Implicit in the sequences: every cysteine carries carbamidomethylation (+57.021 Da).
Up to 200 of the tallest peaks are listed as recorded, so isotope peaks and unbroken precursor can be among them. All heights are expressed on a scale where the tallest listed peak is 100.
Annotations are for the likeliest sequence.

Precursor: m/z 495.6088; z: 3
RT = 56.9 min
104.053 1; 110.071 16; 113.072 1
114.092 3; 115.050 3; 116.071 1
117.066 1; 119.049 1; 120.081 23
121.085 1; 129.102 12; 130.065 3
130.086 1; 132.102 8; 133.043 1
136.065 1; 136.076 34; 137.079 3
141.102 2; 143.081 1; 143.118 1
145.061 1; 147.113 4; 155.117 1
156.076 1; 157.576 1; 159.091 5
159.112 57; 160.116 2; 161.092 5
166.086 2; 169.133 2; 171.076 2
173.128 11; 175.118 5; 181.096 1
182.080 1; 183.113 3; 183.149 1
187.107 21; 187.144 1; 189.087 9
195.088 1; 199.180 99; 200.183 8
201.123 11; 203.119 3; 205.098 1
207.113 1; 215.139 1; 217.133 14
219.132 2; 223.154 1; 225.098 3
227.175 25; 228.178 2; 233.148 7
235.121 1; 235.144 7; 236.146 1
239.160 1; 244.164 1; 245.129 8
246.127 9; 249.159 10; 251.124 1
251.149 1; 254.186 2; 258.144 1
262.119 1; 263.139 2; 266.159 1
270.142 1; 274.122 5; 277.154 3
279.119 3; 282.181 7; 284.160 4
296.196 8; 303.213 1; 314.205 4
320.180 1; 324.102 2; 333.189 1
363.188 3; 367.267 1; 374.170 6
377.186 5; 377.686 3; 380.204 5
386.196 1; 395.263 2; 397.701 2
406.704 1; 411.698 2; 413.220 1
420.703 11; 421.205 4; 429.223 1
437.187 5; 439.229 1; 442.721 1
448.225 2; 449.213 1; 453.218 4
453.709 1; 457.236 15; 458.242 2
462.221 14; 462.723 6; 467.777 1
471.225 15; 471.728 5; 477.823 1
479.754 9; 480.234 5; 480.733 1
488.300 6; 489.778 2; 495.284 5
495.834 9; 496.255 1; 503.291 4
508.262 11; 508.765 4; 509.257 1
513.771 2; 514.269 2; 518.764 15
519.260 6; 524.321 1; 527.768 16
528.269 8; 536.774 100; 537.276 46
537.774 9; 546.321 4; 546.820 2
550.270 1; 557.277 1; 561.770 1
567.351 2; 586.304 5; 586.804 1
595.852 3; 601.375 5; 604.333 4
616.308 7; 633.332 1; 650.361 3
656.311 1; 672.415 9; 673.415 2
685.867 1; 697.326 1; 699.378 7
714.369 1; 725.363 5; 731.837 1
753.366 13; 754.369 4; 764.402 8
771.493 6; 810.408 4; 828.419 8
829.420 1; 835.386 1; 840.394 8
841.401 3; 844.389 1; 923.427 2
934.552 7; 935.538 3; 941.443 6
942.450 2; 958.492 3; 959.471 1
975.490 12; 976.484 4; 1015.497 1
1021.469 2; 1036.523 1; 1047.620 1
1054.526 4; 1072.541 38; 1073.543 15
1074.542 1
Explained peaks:
110.071,Imm-H
114.092,y1-18
120.081,Imm-F
121.085,Imm-F isotope
132.102,y1
159.112,SV-28 internal
160.116,SV-28 internal isotope
161.092,ST-28 internal
171.076,ST-18 internal
173.128,LS-28 internal
183.113,LS-18 internal
187.107,SV internal
189.087,ST internal
199.180,a2
200.183,a2 isotope
201.123,LS internal
215.139,y2-18
217.133,PF-28 internal
225.098,HS internal
227.175,b2
228.178,b2 isotope
233.148,y2
245.129,PF internal
284.160,SVP internal
296.196,b3-18
314.205,b3
320.180,y3
374.170,PFE internal
380.204,K[+114.0429]H internal
395.263,b4-18
439.229,y4-18
457.236,y4
458.242,y4 isotope
527.768,y8-18^2+
528.269,y8-18^2+ isotope
536.774,y8^2+
537.276,y8^2+ isotope
537.774,y8^2+ 2nd isotope
586.304,y9^2+
586.804,y9^2+ isotope
616.308,PFEK[+114.0429] internal
656.311,FEK[+114.0429]H internal
699.378,y5
753.366,PFEK[+114.0429]H internal
754.369,PFEK[+114.0429]H internal isotope
810.408,y6-18
828.419,y6
829.420,y6 isotope
840.394,PFEK[+114.0429]HS internal
841.401,PFEK[+114.0429]HS internal isotope
975.490,y7
976.484,y7 isotope
1054.526,y8-18
1072.541,y8
1073.543,y8 isotope
1074.542,y8 2nd isotope
Candidate: LLSVPFEK[+114.0429]HSTL
Certainty: confident
Modified residues: a diglycine remnant of ubiquitin on K8; Calculated mass: 1483.8035 Da; Error: +0.7 ppm; Cleavages seen: 10 of 11; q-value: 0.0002; Protein: 6-phosphogluconolactonase (Pgls, Q9CQ60); Position in protein: 246-257; Protein's organism: Mus musculus; Residues the ladder does not order: none
Further peaks fit a co-eluting peptide: LYCIYVAIGQKR, 3+, precursor 495.27. Ions: y1 175.118, b2 277.154, y2 303.213, b3 437.187, b4 550.270, y5 601.375, y6 672.415

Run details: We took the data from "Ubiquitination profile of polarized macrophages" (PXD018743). The sample material stems from Mus musculus. Sample details: material: macrophages; treatment: interleukin-4; extract: K-ε-GG ubiquitin remnant peptide enrichment. The digesting enzyme was trypsin. Tandem mass spectra were obtained on Q Exactive by means of HCD fragmentation.